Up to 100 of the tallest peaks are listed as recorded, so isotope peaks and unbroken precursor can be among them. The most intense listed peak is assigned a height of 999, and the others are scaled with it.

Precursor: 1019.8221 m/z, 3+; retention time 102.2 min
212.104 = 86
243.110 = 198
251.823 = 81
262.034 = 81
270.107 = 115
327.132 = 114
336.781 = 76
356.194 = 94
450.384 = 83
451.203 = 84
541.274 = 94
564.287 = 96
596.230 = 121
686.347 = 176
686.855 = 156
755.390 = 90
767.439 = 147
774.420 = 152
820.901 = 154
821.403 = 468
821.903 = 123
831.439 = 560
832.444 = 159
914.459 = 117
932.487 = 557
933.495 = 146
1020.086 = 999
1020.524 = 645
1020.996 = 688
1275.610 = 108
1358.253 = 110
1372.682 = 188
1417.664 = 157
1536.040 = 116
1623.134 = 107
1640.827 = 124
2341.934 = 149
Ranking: {"GGQLTTTTEVENWPGDPNDLTGPLLM[+15.9949]ER": "90%"}
PTMs: oxidation on M26 | Theoretical neutral mass: 3056.4397 Da | Precursor mass error: +1.6 ppm | Intensity explained: 42% | Cleavages seen: 9 of 27 | Protein match: Thioredoxin reductase (trxB, P0A9P5) | Location: 41-68 | Organism: Escherichia coli | Residues the ladder does not order: G1-Q3, T5-W13, P14-D16, P17-L20, P23-L24, M26-R28
Fragment matches:
y3 +M[+15.9949]ER: 451.203
y4 +L: 564.287
y6 +PL: 774.420
y7 +G: 831.439
y8 +T: 932.487
y12(2+): 686.347
y15 +PGD: 1640.827
y15(2+): 820.901
b3 +GGQ: 243.110
b4 +L: 356.194
b13: 1417.664
y7-CH4SO: 767.439
int(PN): 212.104
int(PGD): 270.107
int(DPN): 327.132
int(PGDPND): 596.230
y7 M+1: 832.444
y8 M+1: 933.495

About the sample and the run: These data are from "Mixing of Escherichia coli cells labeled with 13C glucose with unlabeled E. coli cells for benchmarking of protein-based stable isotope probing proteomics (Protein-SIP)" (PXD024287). Sample organism: Escherichia coli. Conditions of this sample: strain: K-12; material: cell pellet; medium: M9 minimal medium with glucose. The protein sample was treated with trypsin for digestion. MS instrument: Q Exactive Plus | fragmentation: HCD.